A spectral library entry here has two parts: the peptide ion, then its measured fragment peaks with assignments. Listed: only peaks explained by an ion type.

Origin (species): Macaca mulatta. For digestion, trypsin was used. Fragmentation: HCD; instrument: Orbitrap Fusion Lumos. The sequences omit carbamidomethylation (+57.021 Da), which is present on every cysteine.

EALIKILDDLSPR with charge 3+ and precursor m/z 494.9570
173.092 26 a2
183.078 20 b2-H2O
201.088 22 b2
272.171 26 y2
359.206 100 y3
472.290 51 y4
528.809 50 y9^2
587.314 44 y5
650.423 64 b6-H2O
702.344 74 y6
815.426 53 y7
928.514 41 y8
993.559 38 b9-H2O
Confidence: 0.99

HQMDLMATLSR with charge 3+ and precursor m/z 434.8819
145.096 3 int AT-CO
158.092 5 y1-NH3
173.093 4 int AT
173.129 2 int LS-CO
175.119 19 y1
201.123 3 int LS
238.644 3 y4^2
245.124 14 y2-NH3
248.114 3 b2-H2O
249.098 8 b2-NH3
256.600 2 b4^2
262.151 20 y2
265.159 3 y5-H2O^2
266.125 31 b2
358.209 5 y3-NH3
375.135 8 int QMD
375.236 29 y3
379.156 6 b3-H2O
397.165 8 b3
458.276 3 y4-H2O
459.261 3 y4-NH3
476.283 64 y4
512.193 66 b4
529.310 32 y5-H2O
547.321 100 y5
597.282 20 a5
607.267 5 b5-H2O
625.277 76 b5
660.350 10 y6-H2O
678.362 15 y6
756.317 15 b6
827.353 4 b7
Confidence: 0.99

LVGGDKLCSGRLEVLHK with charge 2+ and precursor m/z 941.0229
185.164 45 a2
213.159 21 b2
266.162 39 y2-H2O
284.172 91 y2
397.254 22 y3
683.407 33 b7
720.416 48 y12^2
742.898 31 b14^2
799.439 37 b15^2
834.948 31 y15^2
867.970 66 b16^2
884.486 22 y16^2
932.018 63 parent-H2O^2
1038.601 24 y9
1198.633 53 y10
1311.714 49 y11
1385.726 58 b13
1484.775 38 b14
1485.778 39 b14 iso1
1597.878 100 b15
1668.864 28 y15
Confidence: 0.99